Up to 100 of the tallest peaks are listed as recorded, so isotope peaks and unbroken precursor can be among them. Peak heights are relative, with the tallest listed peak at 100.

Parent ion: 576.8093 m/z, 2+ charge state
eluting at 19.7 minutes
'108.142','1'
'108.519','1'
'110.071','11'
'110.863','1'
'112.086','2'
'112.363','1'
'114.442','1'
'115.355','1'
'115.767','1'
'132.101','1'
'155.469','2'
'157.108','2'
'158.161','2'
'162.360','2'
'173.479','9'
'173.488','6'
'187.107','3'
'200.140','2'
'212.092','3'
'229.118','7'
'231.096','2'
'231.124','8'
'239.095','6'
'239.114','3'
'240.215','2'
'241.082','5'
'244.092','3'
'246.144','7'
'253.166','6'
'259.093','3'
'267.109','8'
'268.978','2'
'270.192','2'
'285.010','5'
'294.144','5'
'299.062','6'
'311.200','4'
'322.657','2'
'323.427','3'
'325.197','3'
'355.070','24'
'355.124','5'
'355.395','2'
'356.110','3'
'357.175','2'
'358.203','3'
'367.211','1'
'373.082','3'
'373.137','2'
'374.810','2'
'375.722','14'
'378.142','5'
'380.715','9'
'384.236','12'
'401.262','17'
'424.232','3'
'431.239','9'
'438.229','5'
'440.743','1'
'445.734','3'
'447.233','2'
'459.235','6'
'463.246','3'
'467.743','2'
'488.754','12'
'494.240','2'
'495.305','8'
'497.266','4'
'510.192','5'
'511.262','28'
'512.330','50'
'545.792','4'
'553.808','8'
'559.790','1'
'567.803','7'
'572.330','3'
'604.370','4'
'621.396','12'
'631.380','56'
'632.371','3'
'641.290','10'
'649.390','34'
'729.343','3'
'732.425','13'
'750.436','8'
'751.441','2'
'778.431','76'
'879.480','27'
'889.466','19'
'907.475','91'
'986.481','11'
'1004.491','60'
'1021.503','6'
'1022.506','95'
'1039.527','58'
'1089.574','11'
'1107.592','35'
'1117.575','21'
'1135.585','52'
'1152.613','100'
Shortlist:
#1 RLNKHEENL	0.99
Chemical formula: C48H81N17O16
Calculated monoisotopic mass: 1151.6047 Da
From protein: Large ribosomal subunit protein uL29 (RPL35, P42766)
Location: 94-102
Species: Homo sapiens
Neutral mass: 1151.604 Da
Order taken from the database: R1-L2
Fragment annotation:
110.07	Imm-H
112.09	Imm-R-NH3
132.10	y1+
229.12	y2-NH3+
231.10	int EE-CO
239.11	int HE-CO
241.08	int EE-H2O
244.09	int EN
246.14	y2+
253.17	b2-NH3+
259.09	int EE
267.11	int HE
270.19	b2+
325.20	b5++
355.12	int EEN-H2O
357.18	y3-H2O+
367.21	b3-NH3+
373.14	int EEN
380.72	b6-H2O++
384.24	b3+
495.31	b4-NH3+
510.19	int HEEN
511.26	b8++
512.33	b4+
567.80	parent-H2O++
621.40	a5+
631.38	b5-H2O+
641.29	y5+
649.39	b5+
750.44	a6+
751.44	a6+ 13C
778.43	b6+
879.48	a7+
889.47	b7-H2O+
907.48	b7+
1004.49	b8-NH3+
1152.61	parent+

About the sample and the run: This sample is of Homo sapiens origin. Experimental condition: run type: fraction series; strain: SK-N-MC expressing HLA-A*02:01; material: cells; health: Ewing sarcoma; treatment: untreated; extract: HLA class I peptides (bb7.2 immunoprecipitation); fraction: 9. No digest: the peptides were measured without adding a protease. The data come from Orbitrap Fusion.